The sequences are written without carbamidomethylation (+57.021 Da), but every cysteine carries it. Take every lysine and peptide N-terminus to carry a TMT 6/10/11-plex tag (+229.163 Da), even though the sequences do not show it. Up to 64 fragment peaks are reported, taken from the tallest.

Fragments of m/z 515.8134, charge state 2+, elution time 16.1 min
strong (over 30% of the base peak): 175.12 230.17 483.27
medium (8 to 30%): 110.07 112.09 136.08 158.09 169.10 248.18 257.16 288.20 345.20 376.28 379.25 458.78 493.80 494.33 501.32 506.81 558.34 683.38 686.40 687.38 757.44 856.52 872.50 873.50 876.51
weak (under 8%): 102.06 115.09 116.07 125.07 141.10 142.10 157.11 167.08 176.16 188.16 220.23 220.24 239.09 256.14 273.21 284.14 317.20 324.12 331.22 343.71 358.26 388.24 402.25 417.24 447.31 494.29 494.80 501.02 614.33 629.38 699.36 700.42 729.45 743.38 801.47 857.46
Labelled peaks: 175.12 (y1 +R), 402.25 (y4 +GAV), 700.42 (y7 +GLQ), 331.22 (b1 +T), 388.24 (b2 +G), 501.32 (b3 +L), 629.38 (b4 +Q), 686.40 (b5 +G), 757.44 (b6 +A), 157.11 (y1-H2O), 158.09 (y1-NH3), 257.16 (y2-NH3), 683.38 (y7-NH3), 729.45 (a6), 506.81 (parent-H2O++), 112.09 (immonium R-NH3), 230.17 (intact tag)
Best match: TGLQGAVR - confident, 99%
Modified residues: only the fixed ones
Molecular formula: C41[13C]4H80N13[15N]O13
Monoisotopic mass: 1029.6134 Da
Precursor mass error: -1.1 ppm
Matched intensity: 39%
Backbone bonds with an ion: 7 of 7
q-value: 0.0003

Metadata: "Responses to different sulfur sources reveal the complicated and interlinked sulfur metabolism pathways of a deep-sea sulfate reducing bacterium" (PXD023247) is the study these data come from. Sample source (organism): Oceanidesulfovibrio marinus. Sample conditions: run type: fraction series; strain: CS1; material: cells. Proteolysis was carried out with trypsin. Instrument: Q Exactive Plus; fragmentation: HCD.